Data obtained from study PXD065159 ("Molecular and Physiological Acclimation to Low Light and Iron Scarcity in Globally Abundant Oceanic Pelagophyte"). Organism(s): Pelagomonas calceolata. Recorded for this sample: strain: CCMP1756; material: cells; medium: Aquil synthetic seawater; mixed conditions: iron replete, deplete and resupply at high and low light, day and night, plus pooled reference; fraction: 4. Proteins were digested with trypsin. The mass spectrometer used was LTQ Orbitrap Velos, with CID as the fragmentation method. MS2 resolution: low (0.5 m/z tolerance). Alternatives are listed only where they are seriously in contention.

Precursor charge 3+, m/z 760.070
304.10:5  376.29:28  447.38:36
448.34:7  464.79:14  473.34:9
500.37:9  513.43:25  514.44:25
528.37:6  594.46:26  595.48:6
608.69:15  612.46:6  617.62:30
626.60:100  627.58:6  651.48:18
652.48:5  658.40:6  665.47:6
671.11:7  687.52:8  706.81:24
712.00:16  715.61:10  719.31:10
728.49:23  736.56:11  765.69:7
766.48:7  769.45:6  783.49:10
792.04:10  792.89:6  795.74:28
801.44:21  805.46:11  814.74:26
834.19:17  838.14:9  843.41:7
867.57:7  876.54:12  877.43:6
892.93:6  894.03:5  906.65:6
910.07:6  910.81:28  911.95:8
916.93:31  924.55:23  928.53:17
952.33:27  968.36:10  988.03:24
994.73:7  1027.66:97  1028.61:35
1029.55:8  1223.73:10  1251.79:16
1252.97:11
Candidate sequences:
1. [TMT6plex]-TAAGPDEGVPVSTDTGFAK[TMT6plex] - 99%
PTMs: a TMT 6/10/11-plex tag on the N-terminus and a TMT 6/10/11-plex tag on K19 | Calculated mass: 2277.1894 Da | Intensity explained: 57% | Bond coverage: 9 of 18 | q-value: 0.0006 | From protein: Calpain catalytic domain-containing protein (PECAL_1P30260, A0A8J2SDL8) | Location: 377-395 | Taxon: Pelagomonas calceolata | Measured neutral mass: 2277.188 Da | Stretches of unproven order: T1-A3, G4-G8, P10-V11, S12-T13, D14-T15
Matched peaks: 626.60 y10^2+; 1027.66 b9; 447.38 y2; 1028.61 b9 isotope; 916.93 b17^2+; 617.62 y10-18^2+; 376.29 y1; 952.33 b18^2+; 814.74 b15^2+; 594.46 y3; 706.81 b13^2+; 651.48 y4; 834.19 b16-18^2+; 928.53 b8; 1251.79 y10; 1252.97 y10 isotope; 805.46 b15-18^2+; 1223.73 b11; 473.34 b3; 448.34 y2 isotope; 867.57 y6; 528.37 y8^2+; 595.48 y3 isotope; 612.46 b11^2+; 652.48 y4 isotope